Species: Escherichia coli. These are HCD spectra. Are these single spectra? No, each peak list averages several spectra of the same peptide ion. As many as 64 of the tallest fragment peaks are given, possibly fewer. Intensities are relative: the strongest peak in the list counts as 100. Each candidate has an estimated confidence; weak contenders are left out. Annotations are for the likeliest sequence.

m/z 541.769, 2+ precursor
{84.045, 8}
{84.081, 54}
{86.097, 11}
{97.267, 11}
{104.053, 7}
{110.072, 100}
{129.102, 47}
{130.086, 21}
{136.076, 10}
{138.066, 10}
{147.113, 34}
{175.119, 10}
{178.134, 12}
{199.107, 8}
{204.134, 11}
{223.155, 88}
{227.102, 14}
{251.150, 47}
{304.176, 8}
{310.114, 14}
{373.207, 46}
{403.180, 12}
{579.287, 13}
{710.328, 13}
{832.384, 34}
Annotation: 147.113: y1; 373.207: y3; 832.384: y7; 251.150: b2; 579.287: b5; 710.328: b6; 129.102: y1-18; 130.086: y1-17; 304.176: b3-18; 223.155: a2; 199.107: int PE-28; 227.102: int PE; 84.045: imm. E-18; 84.081: imm. K-17; 86.097: imm. L/I; 104.053: imm. M; 110.072: imm. H
Leading candidate: HIAQEMPEK (0.99)
Formula: C46H75N13O15S | Theoretical neutral mass: 1081.5226 Da | Matched intensity: 86% | Bonds covered: 4 of 8 | From protein: Toxin YjjJ (yjjJ, P39410) | Protein's organism: Escherichia coli